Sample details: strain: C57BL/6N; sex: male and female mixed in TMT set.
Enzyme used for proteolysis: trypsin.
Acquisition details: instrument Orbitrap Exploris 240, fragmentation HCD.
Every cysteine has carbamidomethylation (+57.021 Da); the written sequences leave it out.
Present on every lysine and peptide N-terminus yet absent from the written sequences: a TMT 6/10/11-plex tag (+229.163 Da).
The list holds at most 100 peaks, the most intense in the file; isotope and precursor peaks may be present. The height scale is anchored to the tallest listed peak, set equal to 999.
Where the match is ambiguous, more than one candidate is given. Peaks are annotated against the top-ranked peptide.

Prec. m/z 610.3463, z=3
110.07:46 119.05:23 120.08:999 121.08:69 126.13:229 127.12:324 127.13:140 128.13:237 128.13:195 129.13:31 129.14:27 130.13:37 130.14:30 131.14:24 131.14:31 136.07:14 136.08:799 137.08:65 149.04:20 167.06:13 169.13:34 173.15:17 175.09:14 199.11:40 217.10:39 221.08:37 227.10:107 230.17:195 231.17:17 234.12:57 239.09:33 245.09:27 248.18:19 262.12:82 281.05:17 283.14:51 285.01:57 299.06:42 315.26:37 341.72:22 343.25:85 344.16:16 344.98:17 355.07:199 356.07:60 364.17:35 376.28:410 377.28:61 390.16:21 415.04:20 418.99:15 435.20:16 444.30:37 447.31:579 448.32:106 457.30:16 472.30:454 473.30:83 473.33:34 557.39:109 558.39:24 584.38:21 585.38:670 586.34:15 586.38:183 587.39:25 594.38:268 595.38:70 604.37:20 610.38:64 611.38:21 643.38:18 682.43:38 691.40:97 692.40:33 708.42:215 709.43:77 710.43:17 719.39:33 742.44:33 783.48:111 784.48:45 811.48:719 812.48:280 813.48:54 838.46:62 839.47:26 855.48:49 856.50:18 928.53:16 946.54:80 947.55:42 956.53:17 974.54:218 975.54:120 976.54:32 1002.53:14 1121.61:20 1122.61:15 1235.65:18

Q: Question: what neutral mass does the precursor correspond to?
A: 1828.017 Da [(m/z − 1.00728) × 3].

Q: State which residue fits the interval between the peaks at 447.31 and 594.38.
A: The gap comes to 147.07. The residue that fits is phenylalanine (F), residue mass 147.07.

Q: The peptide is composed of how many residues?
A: 11 residues long.

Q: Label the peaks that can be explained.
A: y1 (376.28) | y2 (447.31) | y3 (594.38) | y4 (708.42) | b1 (343.25) | b2 (472.30) | b3 (585.38) | b4 (682.43) | b5 (811.48) | b6 (974.54) | b7 (1121.61) | b8 (1235.65) | y4-NH3 (691.40) | y5-NH3 (838.46) | b6-H2O (956.53) | a1 (315.26) | a2 (444.30) | a3 (557.39) | a5 (783.48) | a6 (946.54) | internal PE-CO (199.11) | internal PE (227.10) | internal FN-CO (234.12) | internal FN (262.12) | internal PEY (390.16) | immonium F (120.08) | immonium Y (136.08) | cleaved tag (230.17) | reporter ion (126.13) | reporter ion (127.12) | reporter ion (127.13) | reporter ion (128.13) | reporter ion (128.13) | reporter ion (129.13) | reporter ion (129.14) | reporter ion (130.13) | reporter ion (130.14) | reporter ion (131.14) | reporter ion (131.14) | immonium F isotope (121.08) | immonium Y isotope (137.08) | cleaved tag isotope (231.17) | y1 isotope (377.28) | y2 isotope (448.32) | b2 isotope (473.30) | a3 isotope (558.39) | b3 isotope (586.38) | b3 2nd isotope (587.39) | y3 isotope (595.38) | y4-NH3 isotope (692.40) | y4 isotope (709.43) | y4 2nd isotope (710.43) | a5 isotope (784.48) | b5 isotope (812.48) | b5 2nd isotope (813.48) | y5-NH3 isotope (839.47) | a6 isotope (947.55) | b6 isotope (975.54) | b6 2nd isotope (976.54) | b7 isotope (1122.61)

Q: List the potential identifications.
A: IEIPEYFNFAK
ID confidence: confident, 99%

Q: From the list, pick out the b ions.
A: b1, b2, b3, b4, b5, b6, b7 and b8.

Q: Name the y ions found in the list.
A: y1, y2, y3 and y4.

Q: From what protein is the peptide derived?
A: Acyl-coenzyme A synthetase ACSM3, mitochondrial (Acsm3, Q3UNX5), residues 46 to 56.

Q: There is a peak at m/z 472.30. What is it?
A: m/z 472.30 is labelled b2, which refers to the first 2 residues (IE), charge 1+.